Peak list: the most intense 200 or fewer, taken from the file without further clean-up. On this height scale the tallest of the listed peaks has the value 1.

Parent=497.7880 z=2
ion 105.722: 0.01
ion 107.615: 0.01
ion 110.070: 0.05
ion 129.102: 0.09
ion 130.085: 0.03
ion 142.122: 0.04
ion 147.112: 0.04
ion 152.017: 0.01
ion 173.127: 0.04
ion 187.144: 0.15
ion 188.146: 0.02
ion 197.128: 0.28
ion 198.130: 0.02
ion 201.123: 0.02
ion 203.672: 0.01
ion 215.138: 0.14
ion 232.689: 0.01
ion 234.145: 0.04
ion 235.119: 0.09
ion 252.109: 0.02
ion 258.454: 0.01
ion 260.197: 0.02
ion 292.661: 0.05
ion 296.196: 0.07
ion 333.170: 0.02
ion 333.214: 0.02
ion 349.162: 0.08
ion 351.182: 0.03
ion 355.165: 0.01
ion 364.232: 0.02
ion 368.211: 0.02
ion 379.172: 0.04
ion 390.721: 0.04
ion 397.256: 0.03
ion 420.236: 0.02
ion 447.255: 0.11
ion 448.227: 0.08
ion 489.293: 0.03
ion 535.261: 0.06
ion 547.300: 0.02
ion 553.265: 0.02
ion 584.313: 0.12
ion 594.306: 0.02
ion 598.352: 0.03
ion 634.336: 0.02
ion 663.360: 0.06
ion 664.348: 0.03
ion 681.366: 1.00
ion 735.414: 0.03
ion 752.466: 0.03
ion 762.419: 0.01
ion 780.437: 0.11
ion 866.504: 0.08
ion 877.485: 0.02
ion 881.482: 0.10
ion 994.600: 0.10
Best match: ITVPHNVSK (99%)
Modified residues: none
Formula: C44H75N13O13
Monoisotopic mass: 993.5607 Da
Error: +0.7 ppm
Order not fixed by the main ion series: none
Ions assigned:
147.112	y1
234.145	y2
333.214	y3
447.255	y4
584.313	y5
292.661	y5^2
681.366	y6
780.437	y7
390.721	y7^2
881.482	y8
215.138	b2
129.102	y1-H2O
130.085	y1-NH3
663.360	y6-H2O
762.419	y7-H2O
197.128	b2-H2O
296.196	b3-H2O
187.144	a2
173.127	internal-TV-CO
201.123	internal-TV
235.119	internal-PH
252.109	internal-HN
349.162	internal-PHN
448.227	internal-VPHN
535.261	internal-PHNVS
110.070	H immonium
188.146	a2 iso1
198.130	b2-H2O iso1

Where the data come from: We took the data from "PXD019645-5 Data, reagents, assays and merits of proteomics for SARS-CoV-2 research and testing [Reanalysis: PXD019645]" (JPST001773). Deep-scale proteomes of cell line models used in SARS-CoV-2 research (Calu-3, Caco-2, ACE2-transfected A549, Vero E6) and proteome changes upon viral infection of Vero E6 cells, reanalysed here. Proteolytic enzyme: trypsin. Measurements were performed with Orbitrap Fusion Lumos as the instrument.